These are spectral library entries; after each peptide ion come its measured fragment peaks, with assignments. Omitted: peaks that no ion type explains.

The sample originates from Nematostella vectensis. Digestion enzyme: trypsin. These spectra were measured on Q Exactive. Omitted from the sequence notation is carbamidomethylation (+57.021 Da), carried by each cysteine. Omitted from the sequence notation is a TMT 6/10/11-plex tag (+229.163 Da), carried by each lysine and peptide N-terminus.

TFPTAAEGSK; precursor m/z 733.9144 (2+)
120.080=3 [Imm-F]
171.112=3 [int. PT-CO]
199.107=3 [int. PT]
230.169=100 [whole tag]
252.134=4 [int. PTA-H2O]
270.143=4 [int. PTA]
303.222=20 [a(1)]
331.216=76 [b(1)]
341.180=3 [int. PTAA]
376.274=24 [y(1)]
450.290=29 [a(2)]
460.274=11 [b(2)-H2O]
463.305=10 [y(2)]
478.284=54 [b(2)]
495.276=3 [y(8)(2+)]
520.327=44 [y(3)]
568.809=5 [y(9)(2+)]
631.357=5 [y(4)-H2O]
649.368=21 [y(4)]
720.406=25 [y(5)]
724.909=16 [prec-H2O(2+)]
747.420=14 [b(5)]
790.462=3 [a(6)]
791.442=17 [y(6)]
818.457=11 [b(6)]
892.490=14 [y(7)]
919.505=3 [a(7)]
947.501=14 [b(7)]
971.532=8 [y(8)-H2O]
989.543=84 [y(8)]
1004.517=3 [b(8)]
1091.558=5 [b(9)]
1118.604=3 [y(9)-H2O]
1136.610=23 [y(9)]
Posterior probability: 99%

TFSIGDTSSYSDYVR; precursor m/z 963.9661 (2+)
112.087=7 [Imm-R-NH3]
120.081=19 [Imm-F]
136.075=36 [Imm-Y]
158.092=11 [y(1)-NH3]
175.118=56 [y(1)]
230.169=100 [whole tag]
257.160=8 [y(2)-NH3]
303.222=11 [a(1)]
331.217=31 [b(1)]
348.120=7 [int. YSD-H2O]
366.128=6 [int. YSD]
437.249=49 [y(3)]
450.290=9 [a(2)]
478.284=14 [b(2)]
565.317=26 [b(3)]
678.400=6 [b(4)]
850.450=23 [b(6)]
955.458=17 [prec-NH3(2+)]
1077.479=21 [y(9)]
1249.527=10 [y(11)]
Posterior probability: 99%